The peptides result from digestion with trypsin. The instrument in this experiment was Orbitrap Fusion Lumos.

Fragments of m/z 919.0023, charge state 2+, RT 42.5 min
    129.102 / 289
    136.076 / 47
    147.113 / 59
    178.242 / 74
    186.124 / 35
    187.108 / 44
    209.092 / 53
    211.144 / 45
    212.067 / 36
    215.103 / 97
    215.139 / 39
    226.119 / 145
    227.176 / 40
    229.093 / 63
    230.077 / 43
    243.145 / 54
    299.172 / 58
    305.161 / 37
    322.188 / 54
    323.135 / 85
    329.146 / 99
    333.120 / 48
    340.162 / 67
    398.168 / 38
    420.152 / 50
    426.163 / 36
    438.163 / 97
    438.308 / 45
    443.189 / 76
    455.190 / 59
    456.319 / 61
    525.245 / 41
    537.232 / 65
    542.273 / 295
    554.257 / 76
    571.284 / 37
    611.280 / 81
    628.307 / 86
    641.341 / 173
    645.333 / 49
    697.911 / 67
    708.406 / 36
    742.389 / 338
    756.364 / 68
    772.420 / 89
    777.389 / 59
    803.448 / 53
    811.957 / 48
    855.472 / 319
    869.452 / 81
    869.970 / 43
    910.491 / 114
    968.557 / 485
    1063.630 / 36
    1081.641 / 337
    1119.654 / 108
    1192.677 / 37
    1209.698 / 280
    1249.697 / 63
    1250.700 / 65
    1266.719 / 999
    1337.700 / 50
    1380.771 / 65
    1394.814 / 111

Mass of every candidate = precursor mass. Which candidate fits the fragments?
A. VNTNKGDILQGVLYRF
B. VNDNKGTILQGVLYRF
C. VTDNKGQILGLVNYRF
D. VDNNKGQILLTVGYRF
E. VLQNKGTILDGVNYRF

Candidate D: VDNNKGQILLTVGYRF.

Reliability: 99%
Assigned peaks: 322.188 y2, 542.273 y4, 641.341 y5, 742.389 y6, 855.472 y7, 968.557 y8, 1081.641 y9, 1209.698 y10, 1266.719 y11, 1394.814 y12, 697.911 y12++, 811.957 y14++, 215.103 b2, 329.146 b3, 443.189 b4, 571.284 b5, 628.307 b6, 756.364 b7, 869.452 b8, 305.161 y2-NH3, 525.245 y4-NH3, 1063.630 y9-H2O, 1192.677 y10-NH3, 1249.697 y11-NH3, 803.448 y14-NH3++, 426.163 b4-NH3, 554.257 b5-NH3, 611.280 b6-NH3, 187.108 a2, 910.491 precursor-NH3++, 186.124 internal KG, 215.139 internal LT, 227.176 internal IL, 229.093 internal NN, 230.077 internal DN, 243.145 internal NK, 299.172 internal GQI, 136.076 Y immonium, 1250.700 y11-NH3 isotope